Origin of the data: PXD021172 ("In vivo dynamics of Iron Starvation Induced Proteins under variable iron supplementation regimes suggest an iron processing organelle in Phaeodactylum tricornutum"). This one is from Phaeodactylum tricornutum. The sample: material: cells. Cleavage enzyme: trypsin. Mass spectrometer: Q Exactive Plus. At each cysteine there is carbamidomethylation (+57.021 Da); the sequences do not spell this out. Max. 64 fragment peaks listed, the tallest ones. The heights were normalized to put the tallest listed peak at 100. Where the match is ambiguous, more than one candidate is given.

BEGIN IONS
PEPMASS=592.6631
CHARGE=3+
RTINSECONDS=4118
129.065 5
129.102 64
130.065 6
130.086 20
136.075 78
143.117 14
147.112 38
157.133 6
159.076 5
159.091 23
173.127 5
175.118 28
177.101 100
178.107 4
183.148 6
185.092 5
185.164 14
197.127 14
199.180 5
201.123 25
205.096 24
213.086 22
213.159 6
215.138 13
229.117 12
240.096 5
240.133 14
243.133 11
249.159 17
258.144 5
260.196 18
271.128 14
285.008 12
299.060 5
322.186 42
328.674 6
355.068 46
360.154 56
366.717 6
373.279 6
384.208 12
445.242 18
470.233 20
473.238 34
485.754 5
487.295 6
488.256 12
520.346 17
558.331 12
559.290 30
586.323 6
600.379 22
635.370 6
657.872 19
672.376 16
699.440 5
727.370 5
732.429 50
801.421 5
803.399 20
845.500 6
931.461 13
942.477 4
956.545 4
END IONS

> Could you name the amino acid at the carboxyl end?
The residue is lysine (K).

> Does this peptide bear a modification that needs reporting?
No, none.

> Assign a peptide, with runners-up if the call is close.
GFEKPPFQLPDFIIK
Chance of being right: 99%

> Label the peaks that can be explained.
y_1-H2O 129.102
y_1-NH3 130.086
y_1 147.112
a_2 177.101
a_2 M+1 178.107
b_2 205.096
y_2 260.196
b_6(2+) 328.674
PDF internal 360.154
y_6(2+) 366.717
y_3 373.279
LPDF internal 473.238
y_4 520.346
b_5 559.290
PDFII internal 586.323
y_5 635.370
y_11(2+) 657.872
y_6 732.429
b_7 803.399
y_7 845.500
b_8 931.461
y_8-NH3 956.545

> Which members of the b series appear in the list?
b2, b5, b6, b7 and b8.